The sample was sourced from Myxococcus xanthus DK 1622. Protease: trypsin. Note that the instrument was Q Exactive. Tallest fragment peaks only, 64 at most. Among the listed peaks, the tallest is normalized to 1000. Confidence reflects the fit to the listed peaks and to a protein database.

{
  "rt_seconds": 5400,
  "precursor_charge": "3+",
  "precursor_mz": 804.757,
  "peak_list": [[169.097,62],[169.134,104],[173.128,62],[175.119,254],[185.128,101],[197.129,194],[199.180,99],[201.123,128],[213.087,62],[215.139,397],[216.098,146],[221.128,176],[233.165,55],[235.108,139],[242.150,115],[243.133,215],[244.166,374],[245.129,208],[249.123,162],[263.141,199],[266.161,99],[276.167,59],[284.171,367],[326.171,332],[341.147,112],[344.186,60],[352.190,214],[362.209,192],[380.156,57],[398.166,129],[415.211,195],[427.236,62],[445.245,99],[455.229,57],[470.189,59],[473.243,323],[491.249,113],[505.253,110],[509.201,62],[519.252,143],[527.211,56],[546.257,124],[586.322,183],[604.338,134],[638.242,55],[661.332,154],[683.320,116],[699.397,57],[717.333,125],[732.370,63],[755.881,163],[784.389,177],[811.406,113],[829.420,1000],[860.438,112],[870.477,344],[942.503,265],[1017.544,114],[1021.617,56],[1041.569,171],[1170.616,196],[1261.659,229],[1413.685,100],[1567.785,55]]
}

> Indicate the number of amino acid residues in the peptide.
21 residues long.

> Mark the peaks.
284.171 -> y2 +HK; 661.332 -> y5 +YVD; 732.370 -> y6 +A; 829.420 -> y7 +P; 415.211 -> y7 2+; 942.503 -> y8 +L; 1041.569 -> y9 +V; 1170.616 -> y10 +E; 1413.685 -> y12 +DQ; 755.881 -> y13 2+ +P; 1567.785 -> y14 +G; 784.389 -> y14 2+; 243.133 -> b2 +EL; 344.186 -> b3 +T; 491.249 -> b4 +F; 604.338 -> b5 +L; 266.161 -> y2-H2O; 811.406 -> y7-H2O; 326.171 -> b3-H2O; 473.243 -> b4-H2O; 586.322 -> b5-H2O; 699.397 -> b6-H2O; 215.139 -> a2; 169.097 -> int. PA; 213.087 -> int. PD; 221.128 -> int. TF-CO; 235.108 -> int. AY; 242.150 -> int. LQ; 249.123 -> int. TF; 263.141 -> int. YV; 341.147 -> int. PDQ; 362.209 -> int. LTF; 398.166 -> int. QGPD; 445.245 -> int. LPAY; 470.189 -> int. PDQE; 546.257 -> int. PAYVD

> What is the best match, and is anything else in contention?
ELTFLLQGPDQEVLPAYVDHK 99%